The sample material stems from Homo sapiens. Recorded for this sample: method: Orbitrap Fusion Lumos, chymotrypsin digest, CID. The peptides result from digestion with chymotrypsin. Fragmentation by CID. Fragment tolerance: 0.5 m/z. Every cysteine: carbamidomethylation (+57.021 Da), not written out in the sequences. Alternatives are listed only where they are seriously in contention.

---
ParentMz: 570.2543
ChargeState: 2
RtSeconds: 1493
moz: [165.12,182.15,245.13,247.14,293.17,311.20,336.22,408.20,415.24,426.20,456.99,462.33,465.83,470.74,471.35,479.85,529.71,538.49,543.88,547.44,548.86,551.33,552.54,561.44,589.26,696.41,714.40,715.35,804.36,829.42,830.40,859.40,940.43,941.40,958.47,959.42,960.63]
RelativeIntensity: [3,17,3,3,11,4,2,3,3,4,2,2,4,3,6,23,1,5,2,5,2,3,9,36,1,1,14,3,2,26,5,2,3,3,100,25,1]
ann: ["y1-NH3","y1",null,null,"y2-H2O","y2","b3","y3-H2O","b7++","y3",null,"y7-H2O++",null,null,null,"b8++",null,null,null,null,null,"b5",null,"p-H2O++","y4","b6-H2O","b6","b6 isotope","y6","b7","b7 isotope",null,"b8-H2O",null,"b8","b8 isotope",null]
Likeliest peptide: VVHTNYDEY
Estimated probability: 99%
Elemental formula: C51H70N12O18; Calculated monoisotopic mass: 1138.4931 Da; Precursor mass error: +0.8 ppm; Explained intensity: 85%; Backbone bonds with an ion: 5 of 8; Organism: Homo sapiens; Neutral mass: 1138.494 Da; Order taken from the database: V1-H3, T4-N5